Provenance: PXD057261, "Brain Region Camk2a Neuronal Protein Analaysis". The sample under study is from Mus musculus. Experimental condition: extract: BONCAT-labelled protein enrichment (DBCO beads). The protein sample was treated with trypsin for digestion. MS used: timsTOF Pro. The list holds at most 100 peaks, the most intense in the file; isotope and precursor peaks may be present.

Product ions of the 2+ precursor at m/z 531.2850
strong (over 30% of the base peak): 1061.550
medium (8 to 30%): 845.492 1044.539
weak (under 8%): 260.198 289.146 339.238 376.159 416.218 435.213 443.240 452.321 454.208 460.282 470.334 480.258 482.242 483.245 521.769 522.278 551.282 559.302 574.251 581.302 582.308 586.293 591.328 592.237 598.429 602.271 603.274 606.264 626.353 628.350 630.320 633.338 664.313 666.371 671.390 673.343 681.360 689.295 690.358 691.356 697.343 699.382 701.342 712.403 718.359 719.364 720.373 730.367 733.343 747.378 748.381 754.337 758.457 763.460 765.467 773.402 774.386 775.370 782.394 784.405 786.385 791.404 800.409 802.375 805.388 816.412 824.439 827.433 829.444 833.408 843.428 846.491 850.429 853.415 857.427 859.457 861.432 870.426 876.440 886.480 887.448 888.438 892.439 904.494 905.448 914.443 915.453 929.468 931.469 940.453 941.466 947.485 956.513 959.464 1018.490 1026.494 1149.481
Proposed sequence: SESC[Carbamidomethyl]KPILK
How sure: 99%
Modified residues: carbamidomethylation on C4
Formula: C45H80N12O15S
Error: -3.0 ppm
Matched intensity: 17%
Bond coverage: 7 of 8
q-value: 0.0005
Protein's organism: Mus musculus
Precursor neutral mass: 1060.555 Da
Order taken from the database: S1-E2
Fragment matches: y2 = 260.198, y4 = 470.334, y5 = 598.429, y6 = 758.457, y7 = 845.492, b5 = 592.237, b6 = 689.295, b7 = 802.375, b8 = 915.453, y4-H2O = 452.321, y8-H2O = 956.513, p-H2O++ = 522.278, y7 13C = 846.491